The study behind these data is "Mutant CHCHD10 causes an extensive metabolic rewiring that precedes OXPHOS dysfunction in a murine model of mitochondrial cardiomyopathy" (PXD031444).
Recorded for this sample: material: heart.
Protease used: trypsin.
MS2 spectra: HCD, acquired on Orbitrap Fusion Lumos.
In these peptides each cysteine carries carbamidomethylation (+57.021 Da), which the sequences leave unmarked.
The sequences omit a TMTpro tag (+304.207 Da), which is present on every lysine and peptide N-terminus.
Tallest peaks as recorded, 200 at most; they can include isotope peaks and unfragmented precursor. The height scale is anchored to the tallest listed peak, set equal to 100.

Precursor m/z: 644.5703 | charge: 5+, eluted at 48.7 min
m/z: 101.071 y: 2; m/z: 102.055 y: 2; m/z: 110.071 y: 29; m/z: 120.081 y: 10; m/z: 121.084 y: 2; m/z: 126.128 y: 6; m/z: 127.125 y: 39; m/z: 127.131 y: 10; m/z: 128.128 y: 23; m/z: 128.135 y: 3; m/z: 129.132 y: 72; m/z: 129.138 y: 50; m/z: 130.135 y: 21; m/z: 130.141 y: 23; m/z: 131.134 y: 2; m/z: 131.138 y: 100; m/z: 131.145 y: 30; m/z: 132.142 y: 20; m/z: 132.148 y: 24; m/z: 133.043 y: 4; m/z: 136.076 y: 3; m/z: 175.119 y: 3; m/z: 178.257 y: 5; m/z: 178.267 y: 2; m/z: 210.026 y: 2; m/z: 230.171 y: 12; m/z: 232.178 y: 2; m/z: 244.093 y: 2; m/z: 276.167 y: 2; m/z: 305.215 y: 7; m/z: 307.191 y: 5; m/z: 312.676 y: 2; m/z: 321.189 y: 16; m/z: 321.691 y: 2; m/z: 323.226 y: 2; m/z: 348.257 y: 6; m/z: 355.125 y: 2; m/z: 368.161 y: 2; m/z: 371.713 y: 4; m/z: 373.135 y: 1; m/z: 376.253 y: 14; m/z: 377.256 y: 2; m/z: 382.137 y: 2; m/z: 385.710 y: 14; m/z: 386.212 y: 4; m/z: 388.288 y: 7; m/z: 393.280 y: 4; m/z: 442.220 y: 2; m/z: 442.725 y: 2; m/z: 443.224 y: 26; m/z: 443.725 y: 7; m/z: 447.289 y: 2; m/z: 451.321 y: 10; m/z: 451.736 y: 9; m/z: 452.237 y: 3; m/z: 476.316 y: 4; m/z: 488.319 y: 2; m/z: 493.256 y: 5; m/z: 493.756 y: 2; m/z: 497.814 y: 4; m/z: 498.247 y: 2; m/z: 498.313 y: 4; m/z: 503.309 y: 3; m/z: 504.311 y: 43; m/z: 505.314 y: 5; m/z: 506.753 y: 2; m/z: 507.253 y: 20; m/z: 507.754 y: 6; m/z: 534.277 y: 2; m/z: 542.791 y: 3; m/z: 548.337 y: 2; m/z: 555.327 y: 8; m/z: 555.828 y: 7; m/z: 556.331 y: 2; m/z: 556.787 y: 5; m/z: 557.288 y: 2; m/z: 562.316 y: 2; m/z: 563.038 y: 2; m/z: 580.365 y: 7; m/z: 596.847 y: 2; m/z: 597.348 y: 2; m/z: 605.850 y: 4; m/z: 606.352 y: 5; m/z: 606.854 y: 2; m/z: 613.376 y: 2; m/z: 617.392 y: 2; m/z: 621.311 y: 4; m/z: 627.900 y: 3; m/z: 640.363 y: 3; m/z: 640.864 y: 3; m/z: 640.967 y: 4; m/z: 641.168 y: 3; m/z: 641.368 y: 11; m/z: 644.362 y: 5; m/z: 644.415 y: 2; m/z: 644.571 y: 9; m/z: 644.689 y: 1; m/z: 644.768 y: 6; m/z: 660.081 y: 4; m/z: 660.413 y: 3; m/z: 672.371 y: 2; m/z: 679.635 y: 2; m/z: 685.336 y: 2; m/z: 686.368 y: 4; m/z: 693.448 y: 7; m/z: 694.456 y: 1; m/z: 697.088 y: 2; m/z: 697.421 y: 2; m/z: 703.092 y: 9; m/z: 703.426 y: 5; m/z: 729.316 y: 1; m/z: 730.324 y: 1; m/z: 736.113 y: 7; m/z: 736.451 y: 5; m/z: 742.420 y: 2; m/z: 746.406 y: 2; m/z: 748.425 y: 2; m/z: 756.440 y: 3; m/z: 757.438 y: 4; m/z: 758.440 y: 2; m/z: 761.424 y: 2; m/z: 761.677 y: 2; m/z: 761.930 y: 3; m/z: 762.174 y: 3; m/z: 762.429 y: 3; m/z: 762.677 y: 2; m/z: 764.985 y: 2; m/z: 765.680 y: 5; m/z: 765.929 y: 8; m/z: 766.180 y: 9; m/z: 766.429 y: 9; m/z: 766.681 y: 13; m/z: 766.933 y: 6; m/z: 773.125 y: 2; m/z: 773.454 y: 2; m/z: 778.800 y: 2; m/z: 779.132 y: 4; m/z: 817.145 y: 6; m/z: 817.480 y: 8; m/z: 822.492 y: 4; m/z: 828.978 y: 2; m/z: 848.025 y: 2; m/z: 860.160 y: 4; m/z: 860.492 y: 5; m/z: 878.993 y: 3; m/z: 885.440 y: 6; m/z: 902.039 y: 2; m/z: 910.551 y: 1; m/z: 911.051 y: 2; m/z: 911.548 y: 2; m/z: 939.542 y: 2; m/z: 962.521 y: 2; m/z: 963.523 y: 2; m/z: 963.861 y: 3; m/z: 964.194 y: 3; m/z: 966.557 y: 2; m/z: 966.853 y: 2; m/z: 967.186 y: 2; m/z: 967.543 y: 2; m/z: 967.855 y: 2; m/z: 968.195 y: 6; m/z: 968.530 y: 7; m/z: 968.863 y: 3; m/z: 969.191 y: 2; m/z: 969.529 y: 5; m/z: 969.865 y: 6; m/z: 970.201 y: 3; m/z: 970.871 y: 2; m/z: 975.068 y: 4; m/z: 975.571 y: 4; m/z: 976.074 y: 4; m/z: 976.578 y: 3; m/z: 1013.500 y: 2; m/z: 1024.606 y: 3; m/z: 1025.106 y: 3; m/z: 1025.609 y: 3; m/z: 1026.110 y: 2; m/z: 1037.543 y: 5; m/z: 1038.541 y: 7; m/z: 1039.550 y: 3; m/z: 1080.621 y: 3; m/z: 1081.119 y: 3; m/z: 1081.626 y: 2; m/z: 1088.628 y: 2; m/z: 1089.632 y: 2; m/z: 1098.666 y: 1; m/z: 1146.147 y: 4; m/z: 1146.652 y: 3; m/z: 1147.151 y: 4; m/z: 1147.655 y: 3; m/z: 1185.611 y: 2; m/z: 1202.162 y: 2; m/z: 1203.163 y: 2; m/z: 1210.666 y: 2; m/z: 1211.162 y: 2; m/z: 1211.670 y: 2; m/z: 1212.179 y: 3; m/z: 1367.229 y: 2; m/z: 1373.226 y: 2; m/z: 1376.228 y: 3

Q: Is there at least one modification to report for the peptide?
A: No modifications to list.

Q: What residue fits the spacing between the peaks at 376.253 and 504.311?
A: The observed gap, 128.058, agrees with the residue mass of glutamine (Q), 128.059.

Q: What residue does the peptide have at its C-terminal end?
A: Lysine [K].

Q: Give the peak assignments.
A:
| m/z | ion |
|---|---|
| 101.071 | imm Q |
| 102.055 | imm E |
| 110.071 | imm H |
| 126.128 | reporter ion |
| 127.125 | reporter ion |
| 127.131 | reporter ion |
| 128.128 | reporter ion |
| 128.135 | reporter ion |
| 129.132 | reporter ion |
| 129.138 | reporter ion |
| 130.135 | reporter ion |
| 130.141 | reporter ion |
| 131.134 | reporter ion |
| 131.138 | reporter ion |
| 131.145 | reporter ion |
| 132.142 | reporter ion |
| 132.148 | reporter ion |
| 136.076 | imm Y |
| 244.093 | internal-DQ |
| 305.215 | cleaved tag |
| 312.676 | b3-17(2+) |
| 321.189 | b3(2+) |
| 321.691 | b3(2+)+i |
| 348.257 | a1 |
| 355.125 | internal-EDQ-18 |
| 373.135 | internal-EDQ |
| 376.253 | b1 |
| 377.256 | b1+i |
| 382.137 | internal-HED |
| 385.710 | b4(2+) |
| 386.212 | b4(2+)+i |
| 443.224 | b5(2+) |
| 443.725 | b5(2+)+i |
| 451.321 | y1 |
| 476.316 | a2 |
| 498.247 | b6-18(2+) |
| 504.311 | b2 |
| 505.314 | b2+i |
| 507.253 | b6(2+) |
| 507.754 | b6(2+)+i |
| 556.787 | b7(2+) |
| 557.288 | b7(2+)+i |
| 563.038 | y6(3+) |
| 580.365 | y2 |
| 613.376 | a3 |
| 617.392 | y7(3+) |
| 621.311 | b8(2+) |
| 627.900 | y5(2+) |
| 640.967 | precursor-18(5+) |
| 641.168 | precursor-17(5+) |
| 641.368 | b3 |
| 644.571 | precursor(5+) |
| 644.768 | precursor(5+)+i |
| 660.081 | y8(3+) |
| 660.413 | y8(3+)+i |
| 685.336 | b9(2+) |
| 693.448 | y3 |
| 694.456 | y3+i |
| 703.092 | y9(3+) |
| 703.426 | y9(3+)+i |
| 736.113 | y10(3+) |
| 736.451 | y10(3+)+i |
| 778.800 | y11(3+) |
| 779.132 | y11(3+)+i |
| 817.145 | y12(3+) |
| 817.480 | y12(3+)+i |
| 822.492 | y4 |
| 860.160 | y13(3+) |
| 860.492 | y13(3+)+i |
| 885.440 | b5 |
| 1013.500 | b6 |

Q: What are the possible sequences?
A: AQHEDQVEQYKKELEK [very high, 99%]